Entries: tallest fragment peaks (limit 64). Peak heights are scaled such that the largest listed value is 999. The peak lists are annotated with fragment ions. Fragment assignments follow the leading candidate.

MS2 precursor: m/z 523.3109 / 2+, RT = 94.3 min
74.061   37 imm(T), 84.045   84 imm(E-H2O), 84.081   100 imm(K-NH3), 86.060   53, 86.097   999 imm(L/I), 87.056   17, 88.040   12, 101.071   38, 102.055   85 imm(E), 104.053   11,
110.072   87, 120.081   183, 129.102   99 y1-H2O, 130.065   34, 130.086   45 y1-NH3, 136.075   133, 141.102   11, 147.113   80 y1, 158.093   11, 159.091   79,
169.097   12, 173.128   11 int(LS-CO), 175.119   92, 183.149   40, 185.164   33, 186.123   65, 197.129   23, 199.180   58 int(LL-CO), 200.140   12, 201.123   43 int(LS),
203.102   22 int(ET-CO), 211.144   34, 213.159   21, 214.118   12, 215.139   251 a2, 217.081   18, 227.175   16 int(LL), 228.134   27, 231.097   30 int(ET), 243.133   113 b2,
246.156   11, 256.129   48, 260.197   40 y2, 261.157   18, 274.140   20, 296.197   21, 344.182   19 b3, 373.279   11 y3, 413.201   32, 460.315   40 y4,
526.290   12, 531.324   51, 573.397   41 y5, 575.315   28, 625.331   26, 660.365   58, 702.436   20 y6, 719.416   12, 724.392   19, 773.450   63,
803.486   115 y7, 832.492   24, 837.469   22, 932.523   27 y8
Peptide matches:
  LETELSLLK (99%)
Mods: none
Elemental formula: C47H84N10O16
Precursor mass error: +0.5 ppm
Backbone bonds with an ion: 8 of 8
Precursor neutral mass: 1044.607 Da

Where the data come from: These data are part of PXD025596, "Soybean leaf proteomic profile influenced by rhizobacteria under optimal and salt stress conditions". Derived from Glycine max. Sample conditions: material: leaf; setting: growth chamber, vermiculite; time: 28 days after planting. The protease here was trypsin. The instrument used was Q Exactive HF.